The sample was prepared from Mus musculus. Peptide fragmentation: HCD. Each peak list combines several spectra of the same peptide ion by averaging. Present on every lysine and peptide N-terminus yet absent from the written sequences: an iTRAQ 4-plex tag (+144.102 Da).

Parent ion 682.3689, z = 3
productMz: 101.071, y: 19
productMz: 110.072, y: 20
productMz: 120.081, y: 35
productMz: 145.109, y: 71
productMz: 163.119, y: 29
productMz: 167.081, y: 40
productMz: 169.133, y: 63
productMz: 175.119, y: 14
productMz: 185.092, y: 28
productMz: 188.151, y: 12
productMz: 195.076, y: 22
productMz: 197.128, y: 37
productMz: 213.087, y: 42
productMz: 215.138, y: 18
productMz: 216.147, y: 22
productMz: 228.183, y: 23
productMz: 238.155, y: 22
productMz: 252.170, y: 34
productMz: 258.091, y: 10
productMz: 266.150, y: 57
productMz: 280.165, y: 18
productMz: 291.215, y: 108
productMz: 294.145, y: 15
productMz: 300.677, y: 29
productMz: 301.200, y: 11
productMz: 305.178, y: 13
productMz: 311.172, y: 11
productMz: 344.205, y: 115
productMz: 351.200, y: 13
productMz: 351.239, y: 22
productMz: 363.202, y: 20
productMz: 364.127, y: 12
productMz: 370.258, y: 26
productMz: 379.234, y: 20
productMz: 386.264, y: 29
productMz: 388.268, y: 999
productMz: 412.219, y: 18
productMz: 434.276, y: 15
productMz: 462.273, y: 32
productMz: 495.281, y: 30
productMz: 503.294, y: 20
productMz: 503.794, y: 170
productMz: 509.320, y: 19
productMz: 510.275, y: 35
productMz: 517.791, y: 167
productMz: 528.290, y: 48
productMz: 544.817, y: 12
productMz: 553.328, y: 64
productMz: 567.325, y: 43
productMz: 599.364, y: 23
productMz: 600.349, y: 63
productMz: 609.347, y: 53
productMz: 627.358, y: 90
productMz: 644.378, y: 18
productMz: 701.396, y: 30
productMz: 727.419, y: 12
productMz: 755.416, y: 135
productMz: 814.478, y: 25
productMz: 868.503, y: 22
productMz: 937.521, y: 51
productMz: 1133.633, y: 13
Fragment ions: {"y1 +K": 291.215, "y2 +P": 388.268, "y3 +D": 503.294, "y4 +P": 600.349, "y4++": 300.677, "y5 +T": 701.396, "y5++": 351.200, "y6 +L": 814.478, "b1 +A": 216.147, "b2 +Q": 344.205, "b4 +PS": 528.290, "b5 +V": 627.358, "b6 +Q": 755.416, "b7 +I": 868.503, "y2-H2O": 370.258, "b4-H2O": 510.275, "b5-H2O": 609.347, "b8-H3PO4": 937.521, "b10-H3PO4": 1133.633, "a1": 188.151, "a5": 599.364, "a6": 727.419, "internal PS-H2O": 167.081, "internal PV-CO": 169.133, "internal PS": 185.092, "internal PV": 197.128, "internal PD": 213.087, "internal LT": 215.138, "internal S[Phospho]PV": 364.127, "internal QPSV": 412.219, "immonium Q": 101.071, "tag ion": 145.109}
Suggested sequence: AQPSVQIS[Phospho]PVLTPDPK (prob. 0.99)
Modifications: phosphorylation on S8 | Molecular formula: C83[13C]6H150N21[15N]2O29P | Calculated mass: 2044.0849 Da | Bond coverage: 12 of 15 | Protein: Synaptojanin-1 (Synj1, Q8CHC4) | Taxon: Mus musculus | Stretches of unproven order: P3-S4, S8-V10